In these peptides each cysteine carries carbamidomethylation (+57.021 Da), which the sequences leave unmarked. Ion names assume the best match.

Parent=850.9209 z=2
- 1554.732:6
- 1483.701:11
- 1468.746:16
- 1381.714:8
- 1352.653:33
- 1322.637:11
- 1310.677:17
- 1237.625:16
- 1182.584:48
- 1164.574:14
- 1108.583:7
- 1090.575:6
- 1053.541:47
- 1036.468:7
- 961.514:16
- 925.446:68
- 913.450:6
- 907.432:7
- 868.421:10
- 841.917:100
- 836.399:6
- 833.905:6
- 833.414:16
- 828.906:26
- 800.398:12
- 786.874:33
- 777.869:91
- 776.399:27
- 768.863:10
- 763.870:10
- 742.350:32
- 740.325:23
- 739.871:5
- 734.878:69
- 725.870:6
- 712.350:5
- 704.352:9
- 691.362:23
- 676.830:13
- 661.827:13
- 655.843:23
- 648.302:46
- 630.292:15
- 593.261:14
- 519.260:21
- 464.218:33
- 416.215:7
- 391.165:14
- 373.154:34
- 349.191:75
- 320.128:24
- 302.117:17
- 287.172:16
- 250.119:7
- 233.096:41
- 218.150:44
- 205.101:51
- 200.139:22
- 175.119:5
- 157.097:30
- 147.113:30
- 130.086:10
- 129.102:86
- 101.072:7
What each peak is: 147.113 = y1; 218.150 = y2; 349.191 = y3; 464.218 = y4; 593.261 = y5; 740.325 = y6; 868.421 = y7; 925.446 = y8; 1053.541 = y9; 1182.584 = y10; 1310.677 = y11; 655.843 = y11++; 1381.714 = y12; 691.362 = y12++; 1468.746 = y13; 734.878 = y13++; 800.398 = y14++; 233.096 = b2; 320.128 = b3; 391.165 = b4; 519.260 = b5; 648.302 = b6; 776.399 = b7; 833.414 = b8; 961.514 = b9; 1108.583 = b10; 1237.625 = b11; 1352.653 = b12; 676.830 = b12++; 1483.701 = b13; 742.350 = b13++; 1554.732 = b14; 777.869 = b14++; 129.102 = y1-H2O; 130.086 = y1-NH3; 200.139 = y2-H2O; 907.432 = y8-H2O; 1164.574 = y10-H2O; 725.870 = y13-H2O++; 302.117 = b3-H2O; 373.154 = b4-H2O; 630.292 = b6-H2O; 1090.575 = b10-H2O; 768.863 = b14-H2O++; 205.101 = a2; 841.917 = precursor-H2O++; 287.172 = internal-SAK; 416.215 = internal-SAKE
Possible peptides:
1. TMSAKEKGKFEDMAK [0.99]
Theoretical neutral mass: 1699.8273 Da | Explained intensity: 88% | Bond coverage: 14 of 14 | Neutral mass: 1699.827 Da

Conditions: The sample originates from Homo sapiens. Conditions of this sample: strain: K562; material: cytoplasmic fraction; extract: total protein; method: nanoLC-MS/MS Q Exactive Plus, data-dependent; fraction: unfractionated. Proteins were proteolysed with trypsin. Fragmentation | HCD.